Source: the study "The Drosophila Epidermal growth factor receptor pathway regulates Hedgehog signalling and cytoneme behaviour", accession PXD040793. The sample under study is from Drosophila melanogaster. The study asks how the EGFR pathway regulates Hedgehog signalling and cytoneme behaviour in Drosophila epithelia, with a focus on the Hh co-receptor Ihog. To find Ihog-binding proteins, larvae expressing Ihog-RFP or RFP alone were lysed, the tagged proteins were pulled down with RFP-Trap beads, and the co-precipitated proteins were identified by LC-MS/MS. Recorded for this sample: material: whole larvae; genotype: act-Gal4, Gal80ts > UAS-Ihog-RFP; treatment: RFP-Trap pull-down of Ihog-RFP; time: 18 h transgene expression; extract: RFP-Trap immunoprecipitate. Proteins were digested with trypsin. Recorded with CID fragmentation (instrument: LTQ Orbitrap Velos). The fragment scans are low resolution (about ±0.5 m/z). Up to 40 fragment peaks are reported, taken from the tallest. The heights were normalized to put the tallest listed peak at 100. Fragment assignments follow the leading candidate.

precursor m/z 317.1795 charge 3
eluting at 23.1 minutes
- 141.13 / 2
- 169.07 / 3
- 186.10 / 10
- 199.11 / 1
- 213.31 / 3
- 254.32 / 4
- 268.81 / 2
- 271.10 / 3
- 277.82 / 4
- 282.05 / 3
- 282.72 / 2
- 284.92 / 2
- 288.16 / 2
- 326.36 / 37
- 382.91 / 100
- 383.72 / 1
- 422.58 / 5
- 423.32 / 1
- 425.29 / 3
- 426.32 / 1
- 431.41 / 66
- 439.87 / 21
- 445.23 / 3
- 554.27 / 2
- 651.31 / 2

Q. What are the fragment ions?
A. y2 +IR 288.16, y3 +H 425.29, y3++ 213.31, y4 +E 554.27, y4++ 277.82, y5 +P 651.31, y5++ 326.36, y6++ +L 382.91, y7++ +N 439.87, b2 +AN 186.10, y4-H2O++ 268.81, b2-NH3 169.07, b3-NH3 282.05, b5-H2O++ 254.32, y3 iso1 426.32

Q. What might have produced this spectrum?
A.
- ANLPEHIR, 0.99

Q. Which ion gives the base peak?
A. m/z 382.91 is assigned as y6++, that is, the last 6 residues (LPEHIR), charge 2+.

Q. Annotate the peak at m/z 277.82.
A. What appears at m/z 277.82 is y4++, namely the last 4 residues (EHIR), charge 2+.

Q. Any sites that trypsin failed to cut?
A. Zero missed sites.